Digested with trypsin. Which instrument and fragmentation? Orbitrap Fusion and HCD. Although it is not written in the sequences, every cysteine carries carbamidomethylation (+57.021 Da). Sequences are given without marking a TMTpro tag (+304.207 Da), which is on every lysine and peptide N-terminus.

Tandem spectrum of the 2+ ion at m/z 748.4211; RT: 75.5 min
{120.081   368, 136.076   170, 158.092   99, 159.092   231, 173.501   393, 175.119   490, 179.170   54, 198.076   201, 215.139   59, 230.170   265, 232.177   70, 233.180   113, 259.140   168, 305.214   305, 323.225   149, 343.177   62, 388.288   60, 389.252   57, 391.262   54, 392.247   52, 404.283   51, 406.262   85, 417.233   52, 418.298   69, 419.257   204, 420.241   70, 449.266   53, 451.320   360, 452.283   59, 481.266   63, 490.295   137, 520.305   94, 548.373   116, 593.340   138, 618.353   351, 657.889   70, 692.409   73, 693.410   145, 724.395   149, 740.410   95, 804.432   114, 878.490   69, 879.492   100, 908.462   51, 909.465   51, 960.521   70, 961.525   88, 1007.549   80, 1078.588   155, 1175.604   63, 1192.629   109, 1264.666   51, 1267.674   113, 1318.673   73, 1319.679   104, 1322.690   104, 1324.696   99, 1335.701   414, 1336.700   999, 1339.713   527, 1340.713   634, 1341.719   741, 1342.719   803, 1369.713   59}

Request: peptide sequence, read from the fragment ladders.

With a charge of 2+, the precursor at m/z 748.4211 amounts to 1494.828 Da as a neutral molecule.

y ions, from the C-terminus, starting at water plus a proton (19.018):
y1 175.119: +156.101 = R
y3 389.252: +214.133 = maybe L/I + T; order not shown
y5 593.340: +204.088 = maybe F + G; order not shown
y6 692.409: +99.069 = V
y7 878.490: +186.081 = W
Mass difference, last y ion to MH+: 617.34 = an unresolved gap

b-ion ladder, read starting at the N-terminus, from a single proton (1.007):
b1 419.257: +418.250 = N with the terminal +304.21
b2 490.295: +71.038 = A
b3 618.353: +128.058 = Q
b4 804.432: +186.079 = W
b ion 960.521: +156.089 = maybe R, or G + V; order not shown

b 960.521 plus y 593.340 differs from the neutral mass plus two protons by 57.02 = G
b 960.521 plus y 389.252 differs from the neutral mass plus two protons by 147.07 = F

Putting the steps together: NAQWVGF<214.133>R. This is not a full sequence.

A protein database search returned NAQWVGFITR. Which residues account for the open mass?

The gap of 214.133 is IT, calculated 214.132.
Its calculated mass is 1494.827 Da, and the precursor gives 1494.828.

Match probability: 99%
Labelled peaks: 120.08 imm. F; 158.09 y1-NH3; 159.09 imm. W; 175.12 y1; 259.14 y2-NH3; 305.21 tag ion; 343.18 WVG internal; 389.25 y3; 391.26 a1; 419.26 b1; 490.30 b2; 593.34 y5; 618.35 b3; 692.41 y6; 804.43 b4; 878.49 y7; 960.52 b6